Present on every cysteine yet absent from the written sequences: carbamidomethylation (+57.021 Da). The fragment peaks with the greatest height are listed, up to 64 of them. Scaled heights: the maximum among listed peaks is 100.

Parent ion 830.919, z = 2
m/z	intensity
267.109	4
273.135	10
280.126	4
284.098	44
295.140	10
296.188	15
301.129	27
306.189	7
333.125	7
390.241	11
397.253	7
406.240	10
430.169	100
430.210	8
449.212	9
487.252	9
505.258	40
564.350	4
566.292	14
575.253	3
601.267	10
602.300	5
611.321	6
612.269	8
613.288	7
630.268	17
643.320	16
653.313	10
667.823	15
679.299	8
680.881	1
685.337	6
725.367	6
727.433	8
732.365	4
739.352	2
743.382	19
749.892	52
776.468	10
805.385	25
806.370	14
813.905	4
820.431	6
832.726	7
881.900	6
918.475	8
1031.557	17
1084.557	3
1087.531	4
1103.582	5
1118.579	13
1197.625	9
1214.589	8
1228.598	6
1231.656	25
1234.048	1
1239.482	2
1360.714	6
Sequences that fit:
1) YHEISIIYHN[+0.9840]DKK | 95%
Modifications: deamidation on N10
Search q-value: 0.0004
Organism: Mus musculus
Observed mass: 1659.823 Da
Order not fixed by the main ion series: Y1-H2, Y8-H9, D11-K13
Matched peaks:
m/z 267.109: int. HE
m/z 273.135: a2
m/z 301.129: b2
m/z 390.241: y3
m/z 430.169: b3
m/z 487.252: y4-H2O
m/z 505.258: y4
m/z 612.269: b5-H2O
m/z 725.367: b6-H2O
m/z 743.382: b6
m/z 805.385: y6
m/z 918.475: y7
m/z 1031.557: y8
m/z 1118.579: y9
m/z 1231.656: y10
m/z 1360.714: y11

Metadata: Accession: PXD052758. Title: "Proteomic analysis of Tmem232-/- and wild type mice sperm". Sample: Mus musculus. Experimental condition: material: sperm from caudal epididymis; time: 8 weeks old; multiplexed genotypes: Tmem232 knockout and wild type. The digesting enzyme was trypsin. Instrument: timsTOF Pro. Peaks come from MaxQuant's processed lists, in which most multiply charged fragments are given as 1+.